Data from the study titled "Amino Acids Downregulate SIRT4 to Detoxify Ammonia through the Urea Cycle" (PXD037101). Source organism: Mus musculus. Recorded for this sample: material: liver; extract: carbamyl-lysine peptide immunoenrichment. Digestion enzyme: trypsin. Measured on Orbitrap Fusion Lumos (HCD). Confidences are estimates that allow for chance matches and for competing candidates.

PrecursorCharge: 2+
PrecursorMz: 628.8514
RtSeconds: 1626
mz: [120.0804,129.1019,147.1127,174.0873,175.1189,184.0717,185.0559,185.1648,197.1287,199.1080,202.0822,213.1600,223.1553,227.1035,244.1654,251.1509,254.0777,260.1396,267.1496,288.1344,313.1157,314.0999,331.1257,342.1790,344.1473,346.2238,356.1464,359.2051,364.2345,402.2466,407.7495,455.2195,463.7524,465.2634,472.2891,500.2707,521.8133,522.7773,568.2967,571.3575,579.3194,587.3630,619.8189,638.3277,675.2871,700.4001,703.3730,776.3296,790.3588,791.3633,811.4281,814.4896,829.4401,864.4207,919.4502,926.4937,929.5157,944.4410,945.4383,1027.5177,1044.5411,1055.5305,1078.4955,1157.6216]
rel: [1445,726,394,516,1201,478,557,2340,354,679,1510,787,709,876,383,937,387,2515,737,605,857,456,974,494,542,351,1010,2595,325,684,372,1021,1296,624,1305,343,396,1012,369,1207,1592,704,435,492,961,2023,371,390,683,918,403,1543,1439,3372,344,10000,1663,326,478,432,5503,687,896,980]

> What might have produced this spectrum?
VLDDLNK[Carbamidomethyl]NIR (0.90)

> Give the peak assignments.
y1: 175.1189
a2: 185.1648
b2: 213.1600
LDD internal: 344.1473
y3: 402.2466
y6^2+: 407.7495
y7^2+: 465.2634
y8^2+: 522.7773
y9^2+: 579.3194
y4: 587.3630
y6: 814.4896
y7: 929.5157
y8-NH3: 1027.5177
y8: 1044.5411
y9: 1157.6216

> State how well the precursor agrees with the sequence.
The error is -0.2 ppm relative to the theoretical m/z of 628.8515.

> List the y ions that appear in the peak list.
y1, y3, y4, y6, y7, y8 and y9.